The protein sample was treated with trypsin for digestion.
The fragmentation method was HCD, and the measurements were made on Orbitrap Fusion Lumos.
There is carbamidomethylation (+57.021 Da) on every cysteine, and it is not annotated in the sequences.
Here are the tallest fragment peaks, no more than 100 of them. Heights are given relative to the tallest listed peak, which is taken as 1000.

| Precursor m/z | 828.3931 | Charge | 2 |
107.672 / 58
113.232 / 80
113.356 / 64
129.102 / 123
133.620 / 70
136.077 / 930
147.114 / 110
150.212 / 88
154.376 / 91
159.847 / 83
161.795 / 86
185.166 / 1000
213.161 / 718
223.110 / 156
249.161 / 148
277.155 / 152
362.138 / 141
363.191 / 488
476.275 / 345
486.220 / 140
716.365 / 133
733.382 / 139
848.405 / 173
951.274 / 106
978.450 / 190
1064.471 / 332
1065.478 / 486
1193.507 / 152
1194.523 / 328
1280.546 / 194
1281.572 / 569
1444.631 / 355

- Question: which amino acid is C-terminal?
  It is lysine (K).

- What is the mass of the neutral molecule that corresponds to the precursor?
  (m/z − 1.00728) × 2 = 1654.772 Da.

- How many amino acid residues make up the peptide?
  It contains 14 residues.

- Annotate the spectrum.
  129.102  y(1)-H2O
136.077  imm(Y)
147.114  y(1)
185.166  a(2)
213.161  b(2)
249.161  internal LY-CO
277.155  internal LY
363.191  y(3)
476.275  y(4)
486.220  internal DQEI
733.382  y(6)
848.405  y(7)
1064.471  y(9)
1280.546  y(11)

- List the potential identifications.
  VLYSESEDQEISEK [99%]

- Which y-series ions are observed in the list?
  y1, y3, y4, y6, y7, y9 and y11.